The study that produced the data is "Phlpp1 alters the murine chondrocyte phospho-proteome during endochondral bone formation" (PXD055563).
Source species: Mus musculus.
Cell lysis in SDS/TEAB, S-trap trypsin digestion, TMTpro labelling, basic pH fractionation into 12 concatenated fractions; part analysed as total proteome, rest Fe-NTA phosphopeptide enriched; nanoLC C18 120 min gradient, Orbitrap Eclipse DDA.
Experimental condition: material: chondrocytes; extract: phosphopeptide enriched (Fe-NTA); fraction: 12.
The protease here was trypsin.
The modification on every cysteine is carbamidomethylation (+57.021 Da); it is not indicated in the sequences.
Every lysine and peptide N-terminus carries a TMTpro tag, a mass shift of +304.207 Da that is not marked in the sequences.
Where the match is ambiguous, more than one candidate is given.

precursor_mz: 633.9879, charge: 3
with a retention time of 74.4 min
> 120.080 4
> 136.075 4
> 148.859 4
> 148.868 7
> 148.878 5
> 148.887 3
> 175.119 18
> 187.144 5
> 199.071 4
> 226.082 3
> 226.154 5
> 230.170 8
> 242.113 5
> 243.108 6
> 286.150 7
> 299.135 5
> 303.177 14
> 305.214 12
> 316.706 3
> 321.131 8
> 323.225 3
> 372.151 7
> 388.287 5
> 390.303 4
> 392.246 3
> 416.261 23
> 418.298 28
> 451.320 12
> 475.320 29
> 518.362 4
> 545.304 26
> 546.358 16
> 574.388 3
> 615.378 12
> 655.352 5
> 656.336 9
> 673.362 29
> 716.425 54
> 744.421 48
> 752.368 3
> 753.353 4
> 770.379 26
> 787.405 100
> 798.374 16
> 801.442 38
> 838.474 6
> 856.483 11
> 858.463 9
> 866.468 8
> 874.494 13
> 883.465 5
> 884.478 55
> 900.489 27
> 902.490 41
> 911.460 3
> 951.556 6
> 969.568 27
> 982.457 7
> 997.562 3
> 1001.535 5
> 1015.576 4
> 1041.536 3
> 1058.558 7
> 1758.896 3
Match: LGAS(ph)EGTINQEIQR (very strong, 99%)
Theoretical neutral mass: 1898.9424 Da; Precursor mass error: -0.3 ppm; Source protein: Bridge-like lipid transfer protein family member 1 (Bltp1, A2AAE1); Species: Mus musculus; Neutral mass: 1898.942 Da; Residues the ladder does not order: S4-E5
Ion assignments: 175.119 [y1] | 303.177 [y2] | 416.261 [y3] | 545.304 [y4] | 673.362 [y5] | 787.405 [y6] | 900.489 [y7] | 1001.535 [y8] | 1058.558 [y9] | 418.298 [b1] | 475.320 [b2] | 546.358 [b3] | 286.150 [y2-NH3] | 655.352 [y5-H2O] | 656.336 [y5-NH3] | 770.379 [y6-NH3] | 883.465 [y7-NH3] | 1041.536 [y9-NH3] | 615.378 [b4-H3PO4] | 744.421 [b5-H3PO4] | 801.442 [b6-H3PO4] | 902.490 [b7-H3PO4] | 982.457 [b7-H2O] | 1015.576 [b8-H3PO4] | 390.303 [a1] | 518.362 [a3] | 243.108 [NQ internal] | 372.151 [NQE internal] | 305.214 [intact tag]